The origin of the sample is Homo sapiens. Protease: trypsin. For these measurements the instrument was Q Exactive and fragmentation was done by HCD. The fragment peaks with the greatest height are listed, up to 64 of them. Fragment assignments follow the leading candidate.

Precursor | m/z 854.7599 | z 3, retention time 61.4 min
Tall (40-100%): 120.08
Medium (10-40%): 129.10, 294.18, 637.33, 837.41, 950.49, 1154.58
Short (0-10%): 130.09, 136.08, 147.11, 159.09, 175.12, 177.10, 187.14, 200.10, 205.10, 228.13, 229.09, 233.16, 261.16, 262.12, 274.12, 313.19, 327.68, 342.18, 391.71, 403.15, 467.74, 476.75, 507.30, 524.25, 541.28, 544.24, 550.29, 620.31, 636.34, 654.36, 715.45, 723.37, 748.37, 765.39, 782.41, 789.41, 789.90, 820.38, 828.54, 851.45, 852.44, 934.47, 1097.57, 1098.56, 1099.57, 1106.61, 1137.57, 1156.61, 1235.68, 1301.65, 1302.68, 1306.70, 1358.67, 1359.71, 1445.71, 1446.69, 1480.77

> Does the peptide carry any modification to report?
No, nothing to report.

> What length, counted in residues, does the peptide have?
It has 23 residues.

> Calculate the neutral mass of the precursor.
M = (m/z − 1.00728) × 3 = 2561.258 Da.

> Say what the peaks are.
immonium F at 120.08, y(7) at 837.41, y(8) at 950.49, y(10) at 1154.58, y(1)-H2O at 129.10, b(6)-NH3 at 637.33, y(2) at 294.18, y(6) at 723.37, y(1) at 147.11, b(5)-NH3 at 524.25, y(4) at 507.30, int(GF-CO) at 177.10, y(5) at 636.34, b(5) at 541.28, y(9) at 1097.57, int(FI-CO) at 233.16, int(GF) at 205.10, y(1)-NH3 at 130.09, b(7)-NH3 at 765.39, y(7)-NH3 at 820.38, int(LN) at 228.13, y(12) at 1358.67, int(NN) at 229.09, b(6) at 654.36, y(13) at 1445.71, b(7) at 782.41, b(3) at 313.19, y(11) at 1301.65, int(LNN) at 342.18, b(2) at 200.10, int(FI) at 261.16, b(8)-NH3 at 852.44, y(10)-NH3 at 1137.57, b(8)-H2O at 851.45, int(GFG) at 262.12, b(10)-H2O at 1099.57

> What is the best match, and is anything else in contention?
{"QALNNLQSTFSGFGFINSENVFK": "99%"}

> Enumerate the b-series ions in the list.
b2, b3, b5, b6 and b7.

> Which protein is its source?
Replication factor C subunit 2 (RFC2, P35250), residues 231 to 253.

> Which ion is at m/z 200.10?
The ion b(2) accounts for m/z 200.10: the first 2 residues (QA), charge 1+.